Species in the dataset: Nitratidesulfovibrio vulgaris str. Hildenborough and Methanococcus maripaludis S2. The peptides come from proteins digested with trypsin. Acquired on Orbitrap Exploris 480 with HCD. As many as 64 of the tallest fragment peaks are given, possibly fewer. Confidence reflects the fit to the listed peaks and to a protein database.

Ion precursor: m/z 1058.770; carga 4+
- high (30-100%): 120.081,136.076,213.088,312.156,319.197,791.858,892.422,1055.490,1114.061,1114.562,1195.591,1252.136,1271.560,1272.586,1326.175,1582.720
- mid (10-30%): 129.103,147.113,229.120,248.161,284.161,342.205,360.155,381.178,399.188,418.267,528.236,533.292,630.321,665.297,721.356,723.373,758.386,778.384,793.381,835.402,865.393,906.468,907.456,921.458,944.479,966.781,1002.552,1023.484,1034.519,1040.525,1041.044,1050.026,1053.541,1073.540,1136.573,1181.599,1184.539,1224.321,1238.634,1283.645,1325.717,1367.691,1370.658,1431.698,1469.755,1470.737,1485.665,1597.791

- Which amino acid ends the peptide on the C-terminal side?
  That is lysine (K).

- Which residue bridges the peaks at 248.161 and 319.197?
  The spacing of 71.036 matches alanine (A), whose residue mass is 71.037.

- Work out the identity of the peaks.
  120.081 → Imm-F
129.103 → y1-18
136.076 → Imm-Y
147.113 → y1
213.088 → internal PD
229.120 → b2
248.161 → y2
312.156 → internal PDV
319.197 → y3
342.205 → b3
360.155 → internal FPD
399.188 → internal PDVS
418.267 → y4
528.236 → y10^2
533.292 → y5
665.297 → internal PEGAFY
721.356 → y7
791.858 → y15^2
835.402 → y8
865.393 → y16^2
892.422 → y9
1023.484 → b9
1040.525 → b19^2
1055.490 → y10
1114.061 → b20^2
1114.562 → b20^2 13C
1136.573 → b10
1184.539 → y11
1195.591 → b21^2
1252.136 → b22^2
1271.560 → y12
1283.645 → b11
1370.658 → b12
1431.698 → b25^2
1469.755 → b13
1485.665 → y14
1582.720 → y15
1597.791 → b14

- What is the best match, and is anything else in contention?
  DLIYSGMKDIFSVQKPEGAFYIFPDVSEYGNGMDVATK, probability 99%

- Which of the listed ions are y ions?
  y1, y2, y3, y4, y5, y7, y8, y9, y10, y11, y12, y14, y15 and y16.